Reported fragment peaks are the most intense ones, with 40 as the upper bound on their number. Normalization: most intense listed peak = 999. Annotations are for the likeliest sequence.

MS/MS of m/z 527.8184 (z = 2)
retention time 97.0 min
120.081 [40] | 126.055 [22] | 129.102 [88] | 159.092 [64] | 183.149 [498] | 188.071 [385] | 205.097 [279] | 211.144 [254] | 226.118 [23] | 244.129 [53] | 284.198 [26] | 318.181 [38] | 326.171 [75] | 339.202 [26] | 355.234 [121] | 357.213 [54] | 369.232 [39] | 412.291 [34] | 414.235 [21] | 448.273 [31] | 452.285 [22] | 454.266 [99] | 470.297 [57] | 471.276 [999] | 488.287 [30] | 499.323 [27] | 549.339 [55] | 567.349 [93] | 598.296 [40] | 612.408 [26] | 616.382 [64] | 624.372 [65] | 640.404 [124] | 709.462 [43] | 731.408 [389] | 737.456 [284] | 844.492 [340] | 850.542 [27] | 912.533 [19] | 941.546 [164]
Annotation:
471.276  y8^2+
183.149  a2
731.408  y6
844.492  y7
737.456  b7
205.097  y1
211.144  b2
941.546  y8
454.266  int(PLDK)
567.349  b5
326.171  int(PLD)
624.372  int(PLDKLG)
159.092  Imm-W
616.382  y5
470.297  int(LDKL)
549.339  b5-H2O
357.213  int(LDK)
244.129  int(DK)
709.462  a7
369.232  b7^2+
318.181  y2
412.291  int(KLGL)
488.287  y4
850.542  b8
284.198  int(LGL)
414.235  y7-NH3^2+
Top hit: IPLDKLGLW, 0.99
Mods: none | Chemical formula: C52H83N11O12 | Precursor error: -0.0 ppm | Share of listed intensity explained: 81% | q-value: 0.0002 | Source protein: Peroxisomal membrane protein 11B (PEX11B, O96011) | Position in protein: 220-228 | Protein's organism: Homo sapiens | Order not shown by the fragments: L6-G7

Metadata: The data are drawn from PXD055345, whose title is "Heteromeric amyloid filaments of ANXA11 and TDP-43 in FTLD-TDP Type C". The specimen is from Homo sapiens. Sample details: material: prefrontal cortex, sarkosyl-insoluble filament extract; clinical group: FTLD-TDP type C; extract: sarkosyl-insoluble, chymotrypsin digest; fraction: 3. The proteins underwent chymotrypsin digestion. The fragmentation method was HCD, and the measurements were made on Q Exactive Plus.